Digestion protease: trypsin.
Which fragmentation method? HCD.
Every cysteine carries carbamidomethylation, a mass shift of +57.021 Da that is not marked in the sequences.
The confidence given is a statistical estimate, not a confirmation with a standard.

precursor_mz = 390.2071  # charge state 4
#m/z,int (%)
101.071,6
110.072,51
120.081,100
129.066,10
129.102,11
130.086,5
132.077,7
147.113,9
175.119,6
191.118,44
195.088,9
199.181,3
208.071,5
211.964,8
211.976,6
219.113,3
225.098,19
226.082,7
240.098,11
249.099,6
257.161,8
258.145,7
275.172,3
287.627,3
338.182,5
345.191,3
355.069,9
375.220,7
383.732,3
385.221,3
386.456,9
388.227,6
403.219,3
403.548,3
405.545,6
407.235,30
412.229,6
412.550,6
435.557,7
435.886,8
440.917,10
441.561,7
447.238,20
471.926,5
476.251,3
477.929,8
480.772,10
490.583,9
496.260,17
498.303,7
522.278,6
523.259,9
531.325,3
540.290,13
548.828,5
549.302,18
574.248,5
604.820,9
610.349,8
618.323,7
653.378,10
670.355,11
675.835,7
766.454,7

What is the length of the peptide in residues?
Length: 13 residues.

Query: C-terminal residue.
Lysine, K.

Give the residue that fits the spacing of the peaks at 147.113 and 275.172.
The residue matching the gap of 128.059 is glutamine (Q), residue mass 128.059.

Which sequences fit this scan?
AFNQHGHLIQHQK 0.99

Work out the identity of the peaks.
immonium Q at 101.071, immonium H at 110.072, immonium F at 120.081, y1-H2O at 129.102, y1-NH3 at 130.086, y1 at 147.113, a2 at 191.118, internal HG at 195.088, b2 at 219.113, y2-H2O at 257.161, y2-NH3 at 258.145, y2 at 275.172, y6-NH3^2+ at 375.220, y6^2+ at 383.732, y3 at 412.229, y11^3+ at 447.238, y8^2+ at 480.772, y12^3+ at 496.260, y4-H2O at 522.278, y4-NH3 at 523.259, y4 at 540.290, y9^2+ at 549.302, y10-NH3^2+ at 604.820, y5 at 653.378, y11^2+ at 670.355, y6 at 766.454

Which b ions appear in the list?
b2.

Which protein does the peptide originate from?
Zinc finger protein 250 (ZNF250, P15622), residues 543 to 555.

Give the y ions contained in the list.
y1, y2, y3, y4, y5, y6, y8, y9, y11 and y12.